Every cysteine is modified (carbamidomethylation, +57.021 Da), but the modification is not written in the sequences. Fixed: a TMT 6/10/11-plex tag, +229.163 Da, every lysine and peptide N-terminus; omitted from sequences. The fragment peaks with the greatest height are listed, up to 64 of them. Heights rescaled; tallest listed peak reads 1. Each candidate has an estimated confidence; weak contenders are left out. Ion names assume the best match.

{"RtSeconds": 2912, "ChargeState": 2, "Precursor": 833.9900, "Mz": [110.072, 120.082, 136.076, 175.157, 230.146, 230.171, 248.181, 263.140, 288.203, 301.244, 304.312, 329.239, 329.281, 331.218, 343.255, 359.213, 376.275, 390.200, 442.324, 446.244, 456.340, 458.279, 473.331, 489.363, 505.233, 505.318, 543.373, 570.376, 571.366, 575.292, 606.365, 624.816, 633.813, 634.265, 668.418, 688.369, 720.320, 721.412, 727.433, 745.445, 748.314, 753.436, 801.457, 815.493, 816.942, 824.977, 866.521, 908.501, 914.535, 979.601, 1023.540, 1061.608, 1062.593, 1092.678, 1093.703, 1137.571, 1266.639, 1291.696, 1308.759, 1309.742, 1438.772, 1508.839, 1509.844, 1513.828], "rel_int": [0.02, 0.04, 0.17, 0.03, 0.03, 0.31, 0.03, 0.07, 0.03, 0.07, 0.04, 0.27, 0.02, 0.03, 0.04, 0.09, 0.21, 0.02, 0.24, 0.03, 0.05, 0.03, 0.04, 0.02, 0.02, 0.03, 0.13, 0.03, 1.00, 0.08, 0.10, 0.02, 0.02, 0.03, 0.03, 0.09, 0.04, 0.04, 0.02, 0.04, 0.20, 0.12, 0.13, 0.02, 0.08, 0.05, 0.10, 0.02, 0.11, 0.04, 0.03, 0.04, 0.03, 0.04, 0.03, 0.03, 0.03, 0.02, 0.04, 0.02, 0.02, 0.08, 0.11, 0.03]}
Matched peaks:
| m/z | ion |
|---|---|
| 376.275 | y1 |
| 505.318 | y2 |
| 606.365 | y3 |
| 753.436 | y4 |
| 866.521 | y5 |
| 979.601 | y6 |
| 1092.678 | y7 |
| 1308.759 | y9 |
| 359.213 | b1 |
| 446.244 | b2 |
| 575.292 | b3 |
| 688.369 | b4 |
| 801.457 | b5 |
| 914.535 | b6 |
| 1061.608 | b7 |
| 1291.696 | b9 |
| 331.218 | a1 |
| 824.977 | parent-H2O++ |
| 120.082 | F immonium |
| 230.171 | cleaved tag |
Interpretation: ESELLLFTEK (very strong)
Monoisotopic mass: 1665.9595 Da; Cleavages seen: 9 of 9; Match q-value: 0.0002; Residues the ladder does not order: none

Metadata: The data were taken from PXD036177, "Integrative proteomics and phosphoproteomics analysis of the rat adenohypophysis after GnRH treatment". Sample source (organism): Rattus norvegicus. Conditions of this sample: material: adenohypophysis; multiplexed conditions: negative control and GnRH (gonadorelin) treated. Digestion: trypsin. MS instrument: Q Exactive HF | fragmentation: HCD.